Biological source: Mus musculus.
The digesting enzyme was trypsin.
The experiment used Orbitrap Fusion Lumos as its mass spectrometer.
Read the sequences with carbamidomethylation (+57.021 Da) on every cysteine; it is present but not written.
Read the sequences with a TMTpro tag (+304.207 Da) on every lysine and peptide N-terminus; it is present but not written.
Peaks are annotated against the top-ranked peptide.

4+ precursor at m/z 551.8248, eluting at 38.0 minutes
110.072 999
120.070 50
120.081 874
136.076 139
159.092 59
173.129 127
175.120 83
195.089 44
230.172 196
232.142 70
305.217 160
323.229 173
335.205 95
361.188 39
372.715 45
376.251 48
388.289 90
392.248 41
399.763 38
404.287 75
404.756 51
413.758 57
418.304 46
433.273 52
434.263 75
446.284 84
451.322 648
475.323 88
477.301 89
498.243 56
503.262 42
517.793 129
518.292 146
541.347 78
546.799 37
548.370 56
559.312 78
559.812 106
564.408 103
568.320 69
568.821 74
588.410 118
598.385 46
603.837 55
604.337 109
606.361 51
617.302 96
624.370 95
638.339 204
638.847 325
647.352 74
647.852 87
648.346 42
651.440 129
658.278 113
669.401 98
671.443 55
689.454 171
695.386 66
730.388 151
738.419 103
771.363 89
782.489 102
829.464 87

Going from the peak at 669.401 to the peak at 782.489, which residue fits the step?
The two peaks differ by 113.088; this matches leucine or isoleucine (L/I), residue mass 113.084.

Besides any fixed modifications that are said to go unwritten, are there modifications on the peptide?
No modifications to list.

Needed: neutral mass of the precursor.
2203.270 Da, found by subtracting 1.00728 from the m/z and multiplying the difference by 4.

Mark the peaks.
451.322: y1 +K; 564.408: y2 +L; 651.440: y3 +S; 399.763: y4++ +F; 404.287: b1 +V; 541.347: b2 +H; 669.401: b3 +Q; 335.205: b3++; 782.489: b4 +L; 517.793: b6++ +HD; 568.320: b7++ +T; 603.837: b8++ +A; 647.352: b9++ +S; 559.312: b7-H2O++; 638.339: b9-H2O++; 638.847: b9-NH3++; 695.386: b10-NH3++; 110.072: imm(H); 120.081: imm(F); 305.217: whole tag; 518.292: b6++ isotope; 559.812: b7-H2O++ isotope; 568.821: b7++ isotope; 647.852: b9++ isotope

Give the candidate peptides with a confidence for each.
VHQLHDTASIFSLK
Assignment confidence: secure, 99%
Likely co-fragmented peptide: LGITHVLNAAEGR, 3+, precursor 552.33. Ions: 175.120: y1; 232.142: y2; 361.188: y3; 475.323: b2; 503.262: y5; 588.410: b3; 617.302: y6; 689.454: b4; 730.388: y7; 829.464: y8